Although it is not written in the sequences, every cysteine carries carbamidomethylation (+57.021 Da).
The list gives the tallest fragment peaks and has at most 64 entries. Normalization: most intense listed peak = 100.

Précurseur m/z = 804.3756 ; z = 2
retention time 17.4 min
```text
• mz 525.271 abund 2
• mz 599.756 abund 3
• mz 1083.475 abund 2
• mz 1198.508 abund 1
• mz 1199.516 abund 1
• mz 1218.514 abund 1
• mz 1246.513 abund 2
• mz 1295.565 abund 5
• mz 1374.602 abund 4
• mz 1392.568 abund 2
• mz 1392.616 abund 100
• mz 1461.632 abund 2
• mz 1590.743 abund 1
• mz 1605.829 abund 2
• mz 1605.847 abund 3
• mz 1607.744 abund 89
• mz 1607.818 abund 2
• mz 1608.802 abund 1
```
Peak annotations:
mz,ion
1083.475,y9
1198.508,y10 +D
599.756,y10^2
1295.565,y11 +P
1392.616,y12 +P
525.271,b5
1461.632,b13
1374.602,y12-H2O
1607.744,precursor
1199.516,y10+i
Matches:
  SKPPDSSKDECMVK, 0.90
Mods: only the fixed ones
Chemical formula: C65H110N18O25S2
Theoretical neutral mass: 1606.7331 Da
Precursor mass error: +2.2 ppm
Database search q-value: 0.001
Species: Bos taurus
Precursor neutral mass: 1606.737 Da
Cleavage: one end was not made by the enzyme
Stretches of unproven order: S1-K2, S6-V13

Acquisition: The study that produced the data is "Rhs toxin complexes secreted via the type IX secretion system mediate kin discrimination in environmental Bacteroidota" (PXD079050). The sample was sourced from Chryseobacterium nematophagum. Cleavage enzyme: trypsin. Instrument: timsTOF HT.